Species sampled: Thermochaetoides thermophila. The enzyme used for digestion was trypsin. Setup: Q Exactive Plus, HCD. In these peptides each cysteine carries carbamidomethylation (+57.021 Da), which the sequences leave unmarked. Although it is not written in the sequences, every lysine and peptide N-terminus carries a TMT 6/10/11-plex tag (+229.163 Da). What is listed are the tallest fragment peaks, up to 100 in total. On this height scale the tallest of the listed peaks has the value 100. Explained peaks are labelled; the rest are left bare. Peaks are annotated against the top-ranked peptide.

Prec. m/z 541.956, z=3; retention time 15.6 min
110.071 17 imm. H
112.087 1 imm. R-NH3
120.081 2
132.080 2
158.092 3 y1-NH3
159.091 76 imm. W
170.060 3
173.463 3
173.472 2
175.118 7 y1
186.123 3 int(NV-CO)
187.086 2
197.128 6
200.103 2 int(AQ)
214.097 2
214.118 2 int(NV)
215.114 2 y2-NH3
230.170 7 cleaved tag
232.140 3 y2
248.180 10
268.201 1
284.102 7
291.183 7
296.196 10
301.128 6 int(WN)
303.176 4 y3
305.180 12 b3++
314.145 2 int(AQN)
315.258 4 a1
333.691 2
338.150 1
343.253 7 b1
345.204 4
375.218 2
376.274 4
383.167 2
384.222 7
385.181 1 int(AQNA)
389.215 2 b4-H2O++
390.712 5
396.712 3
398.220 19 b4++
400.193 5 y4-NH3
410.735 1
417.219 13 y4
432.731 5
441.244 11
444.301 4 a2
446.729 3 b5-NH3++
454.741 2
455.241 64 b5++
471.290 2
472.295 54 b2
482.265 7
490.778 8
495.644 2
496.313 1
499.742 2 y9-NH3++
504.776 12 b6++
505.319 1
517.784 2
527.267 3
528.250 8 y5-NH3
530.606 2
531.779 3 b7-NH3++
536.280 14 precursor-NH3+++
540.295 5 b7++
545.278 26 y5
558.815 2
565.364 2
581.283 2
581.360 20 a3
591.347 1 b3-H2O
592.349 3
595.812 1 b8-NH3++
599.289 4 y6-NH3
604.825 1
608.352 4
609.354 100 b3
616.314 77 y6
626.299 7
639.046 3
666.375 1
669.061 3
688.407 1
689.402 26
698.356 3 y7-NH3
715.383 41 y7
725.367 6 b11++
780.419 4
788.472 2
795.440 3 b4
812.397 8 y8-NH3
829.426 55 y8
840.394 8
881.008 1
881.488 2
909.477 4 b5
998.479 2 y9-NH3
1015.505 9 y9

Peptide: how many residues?
12 amino acid residues.

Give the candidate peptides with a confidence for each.
IEHWNVAQNAGR (confidence 0.99)

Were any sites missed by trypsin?
Missed cleavages: none.

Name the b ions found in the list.
b1, b2, b3, b4, b5, b6, b7 and b11.